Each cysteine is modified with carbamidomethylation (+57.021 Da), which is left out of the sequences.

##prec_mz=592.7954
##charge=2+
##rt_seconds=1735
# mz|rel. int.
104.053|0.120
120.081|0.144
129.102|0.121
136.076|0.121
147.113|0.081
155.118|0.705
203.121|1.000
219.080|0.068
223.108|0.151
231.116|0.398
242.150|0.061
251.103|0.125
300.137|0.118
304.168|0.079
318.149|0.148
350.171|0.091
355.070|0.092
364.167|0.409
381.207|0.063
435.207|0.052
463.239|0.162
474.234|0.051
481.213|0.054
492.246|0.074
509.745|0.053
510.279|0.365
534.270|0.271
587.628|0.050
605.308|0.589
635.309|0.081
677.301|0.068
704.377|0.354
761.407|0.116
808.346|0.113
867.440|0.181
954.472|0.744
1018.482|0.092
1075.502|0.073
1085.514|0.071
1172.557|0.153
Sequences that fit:
* VMSYVAAVCGK (99%)
PTMs: only the fixed ones
Precursor error: +2.8 ppm
Share of listed intensity explained: 69%
Bonds covered: 9 of 10
Stretches of unproven order: C9-G10
Peak identities: M immonium at 104.053 | y1-H2O at 129.102 | Y immonium at 136.076 | y1 at 147.113 | a2 at 203.121 | int(MS) at 219.080 | int(SY-CO) at 223.108 | b2 at 231.116 | int(VAA) at 242.150 | int(SY) at 251.103 | b3-H2O at 300.137 | b3 at 318.149 | int(SYV) at 350.171 | y3 at 364.167 | y4 at 463.239 | b4 at 481.213 | y5 at 534.270 | y6 at 605.308 | y7 at 704.377 | y8 at 867.440 | y9 at 954.472 | y10 at 1085.514

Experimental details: In terms of species, the sample is from Homo sapiens. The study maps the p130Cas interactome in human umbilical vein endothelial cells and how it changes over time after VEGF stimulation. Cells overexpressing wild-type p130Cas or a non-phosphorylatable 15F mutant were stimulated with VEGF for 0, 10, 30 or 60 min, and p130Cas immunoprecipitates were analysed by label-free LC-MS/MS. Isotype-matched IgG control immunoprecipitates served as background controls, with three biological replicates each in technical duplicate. Conditions of this sample: strain: HUVEC; material: endothelial cell lysate immunoprecipitate; treatment: untreated; time: 0 min; method: nanoLC-MS/MS Q Exactive, label-free DDA. Peptides were fragmented with HCD.